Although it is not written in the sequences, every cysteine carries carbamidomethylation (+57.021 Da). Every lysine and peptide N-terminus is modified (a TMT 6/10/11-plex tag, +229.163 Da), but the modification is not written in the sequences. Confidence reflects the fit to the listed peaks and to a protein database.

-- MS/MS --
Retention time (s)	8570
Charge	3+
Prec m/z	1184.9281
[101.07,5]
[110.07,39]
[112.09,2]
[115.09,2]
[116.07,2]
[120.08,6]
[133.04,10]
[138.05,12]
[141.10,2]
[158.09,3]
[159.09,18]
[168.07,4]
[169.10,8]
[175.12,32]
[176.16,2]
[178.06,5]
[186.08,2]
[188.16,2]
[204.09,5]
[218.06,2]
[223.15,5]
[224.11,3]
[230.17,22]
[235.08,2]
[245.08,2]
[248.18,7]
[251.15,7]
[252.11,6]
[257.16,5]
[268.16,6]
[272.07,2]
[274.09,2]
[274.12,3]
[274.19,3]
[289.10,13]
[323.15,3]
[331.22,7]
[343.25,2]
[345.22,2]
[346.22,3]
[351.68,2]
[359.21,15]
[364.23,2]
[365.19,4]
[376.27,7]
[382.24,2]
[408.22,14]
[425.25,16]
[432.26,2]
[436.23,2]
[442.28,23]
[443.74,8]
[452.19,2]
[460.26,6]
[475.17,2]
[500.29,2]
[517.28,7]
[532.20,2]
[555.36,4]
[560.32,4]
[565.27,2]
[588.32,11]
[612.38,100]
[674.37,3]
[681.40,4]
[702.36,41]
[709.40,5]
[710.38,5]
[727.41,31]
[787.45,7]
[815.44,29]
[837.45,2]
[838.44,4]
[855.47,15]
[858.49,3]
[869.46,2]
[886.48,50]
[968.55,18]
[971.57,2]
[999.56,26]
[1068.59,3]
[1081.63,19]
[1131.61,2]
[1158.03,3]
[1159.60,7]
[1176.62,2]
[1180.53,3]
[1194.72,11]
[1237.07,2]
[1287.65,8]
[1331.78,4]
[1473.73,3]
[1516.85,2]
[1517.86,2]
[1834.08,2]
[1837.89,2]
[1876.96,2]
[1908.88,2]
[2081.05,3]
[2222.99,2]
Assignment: ETGANLAICQWGFDDEANHLLLQN(deam)GLPAVR
Match confidence: 0.99
Theoretical neutral mass: 3551.7670 Da
Bonds covered: 24 of 29
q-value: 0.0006
Organism: Mus musculus
Marked peaks: immonium Q at 101.07; immonium H at 110.07; immonium R-NH3 at 112.09; immonium F at 120.08; immonium C(cam) at 133.04; internal PA-CO at 141.10; y1-NH3+ at 158.09; immonium W at 159.09; internal PA at 169.10; y1+ at 175.12; internal HL-CO at 223.15; internal NH-CO at 224.11; cleaved tag at 230.17; internal DE at 245.08; internal HL at 251.15; internal NH at 252.11; y2-NH3+ at 257.16; internal GLP at 268.16; internal IC at 274.12; y2+ at 274.19; internal CQ at 289.10; internal ANH at 323.15; a1+ at 331.22; y3+ at 345.22; b1+ at 359.21; internal HLL at 364.23; internal NHL at 365.19; y4-NH3+ at 425.25; a2+ at 432.26; internal ANHL at 436.23; y4+ at 442.28; internal EANH at 452.19; b2+ at 460.26; internal CQW at 475.17; b3+ at 517.28; internal CQWG at 532.20; y5+ at 555.36; a4+ at 560.32; b4+ at 588.32; y6+ at 612.38; a5+ at 674.37; b5+ at 702.36; y7-NH3+ at 710.38; y7+ at 727.41; a6+ at 787.45; b6+ at 815.44; y8-NH3+ at 838.44; y8+ at 855.47; a7+ at 858.49; b7-NH3+ at 869.46; b7+ at 886.48; y9+ at 968.55; a8+ at 971.57; b8+ at 999.56; y10+ at 1081.63; a9+ at 1131.61; b9+ at 1159.60; y11+ at 1194.72; b10+ at 1287.65; y12+ at 1331.78; b11+ at 1473.73; y14+ at 1516.85; y14+ isotope at 1517.86

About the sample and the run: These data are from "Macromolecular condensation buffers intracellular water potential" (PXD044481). The sample is from Mus musculus. Lysis in urea, Lys-C/trypsin digestion, TMT10plex labelling, pooled, basic pH reverse-phase fractionation into 18 fractions, nanoLC-MS/MS on Q Exactive Plus, data-dependent acquisition. Sample conditions: material: primary lung fibroblasts; tmt channels: control, hypoosmotic, hyperosmotic, low temperature, high temperature (duplicates) mixed in one run. Peptides were generated by digestion with trypsin. Fragmentation type: HCD.